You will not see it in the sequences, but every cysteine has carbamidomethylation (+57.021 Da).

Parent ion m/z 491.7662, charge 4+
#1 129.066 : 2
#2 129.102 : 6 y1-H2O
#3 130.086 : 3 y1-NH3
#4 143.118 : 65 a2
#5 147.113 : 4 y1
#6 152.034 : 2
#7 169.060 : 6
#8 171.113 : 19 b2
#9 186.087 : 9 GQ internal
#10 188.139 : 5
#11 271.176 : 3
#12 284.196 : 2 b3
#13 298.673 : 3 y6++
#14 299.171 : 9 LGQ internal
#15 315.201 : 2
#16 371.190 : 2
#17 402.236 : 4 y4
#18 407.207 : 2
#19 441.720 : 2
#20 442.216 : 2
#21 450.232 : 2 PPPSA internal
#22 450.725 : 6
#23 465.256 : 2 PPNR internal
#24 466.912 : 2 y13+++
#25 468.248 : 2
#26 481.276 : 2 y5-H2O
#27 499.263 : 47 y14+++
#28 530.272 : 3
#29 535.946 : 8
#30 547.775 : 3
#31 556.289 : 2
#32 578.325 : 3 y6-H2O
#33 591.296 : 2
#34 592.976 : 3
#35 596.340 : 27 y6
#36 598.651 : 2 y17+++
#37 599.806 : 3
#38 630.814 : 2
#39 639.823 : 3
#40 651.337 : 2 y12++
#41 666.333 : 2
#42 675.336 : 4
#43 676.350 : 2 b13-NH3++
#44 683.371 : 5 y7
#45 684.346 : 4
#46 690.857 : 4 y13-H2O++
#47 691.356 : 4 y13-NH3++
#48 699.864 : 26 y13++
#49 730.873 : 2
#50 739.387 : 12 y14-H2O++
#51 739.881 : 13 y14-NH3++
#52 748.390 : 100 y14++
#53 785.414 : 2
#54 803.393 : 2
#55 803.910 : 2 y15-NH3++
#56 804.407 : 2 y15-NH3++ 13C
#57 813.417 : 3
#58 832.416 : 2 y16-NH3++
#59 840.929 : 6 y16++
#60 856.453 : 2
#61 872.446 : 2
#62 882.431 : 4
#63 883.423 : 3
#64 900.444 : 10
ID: GILGQPPNRPNHSPPPSAK (0.99)
Modifications: none | Error: -1.6 ppm | Observed mass: 1963.036 Da

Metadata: Organism: Homo sapiens. Spectra were acquired by HCD fragmentation.